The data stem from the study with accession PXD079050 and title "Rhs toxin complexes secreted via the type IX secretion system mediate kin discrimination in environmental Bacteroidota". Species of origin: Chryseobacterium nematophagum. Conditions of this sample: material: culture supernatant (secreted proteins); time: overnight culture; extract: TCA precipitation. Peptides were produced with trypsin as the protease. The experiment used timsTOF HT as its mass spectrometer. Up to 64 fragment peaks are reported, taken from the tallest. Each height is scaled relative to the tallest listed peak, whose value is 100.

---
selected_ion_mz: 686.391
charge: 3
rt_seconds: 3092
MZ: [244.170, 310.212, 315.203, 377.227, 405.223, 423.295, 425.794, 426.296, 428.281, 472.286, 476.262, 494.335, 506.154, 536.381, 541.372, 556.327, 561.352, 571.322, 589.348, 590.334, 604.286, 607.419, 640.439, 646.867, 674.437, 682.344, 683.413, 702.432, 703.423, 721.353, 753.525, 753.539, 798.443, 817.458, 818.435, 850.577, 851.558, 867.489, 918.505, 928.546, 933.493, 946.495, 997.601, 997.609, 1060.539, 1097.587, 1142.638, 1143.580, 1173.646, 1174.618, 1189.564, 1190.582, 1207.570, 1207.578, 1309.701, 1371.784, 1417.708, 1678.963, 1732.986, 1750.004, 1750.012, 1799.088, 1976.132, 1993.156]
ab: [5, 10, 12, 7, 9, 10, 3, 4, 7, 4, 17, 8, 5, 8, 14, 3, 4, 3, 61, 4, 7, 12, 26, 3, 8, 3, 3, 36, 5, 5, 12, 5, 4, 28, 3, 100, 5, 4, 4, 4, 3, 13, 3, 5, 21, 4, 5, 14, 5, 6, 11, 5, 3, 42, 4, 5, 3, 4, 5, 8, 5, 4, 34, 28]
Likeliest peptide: HGPIALIDENM[Oxidation]PIVIIAPK
Conf.: near certain
Modifications: oxidation on M11
Source protein: Glutamine--fructose-6-phosphate aminotransferase [isomerizing] (glmS, A0A3M7TI62)
Location: 513-531
Observed mass: 2056.151 Da
Residues whose order the peaks leave open: H1-I4, P18-K19
Interpreted peaks: y2 = 244.170, y3 = 315.203, y4 = 428.281, y5 = 541.372, y6 = 640.439, y7 = 753.525, y8 = 850.577, y8²⁺ = 425.794, y9 = 997.609, y10²⁺ = 556.327, b4 = 405.223, b5 = 476.262, b6 = 589.348, b7 = 702.432, b8 = 817.458, b9 = 946.495, b10 = 1060.539, b11 = 1207.578, b11²⁺ = 604.286, b13 = 1417.708, b11-CH4SO = 1143.580, b11-H2O = 1189.564, b16-CH4SO = 1678.963, a6 = 561.352, a7 = 674.437, a9 = 918.505, internal-PIV = 310.212, internal-PIVI = 423.295, internal-DENM[Oxidation] = 506.154, internal-PIVII = 536.381, internal-PIVIIA = 607.419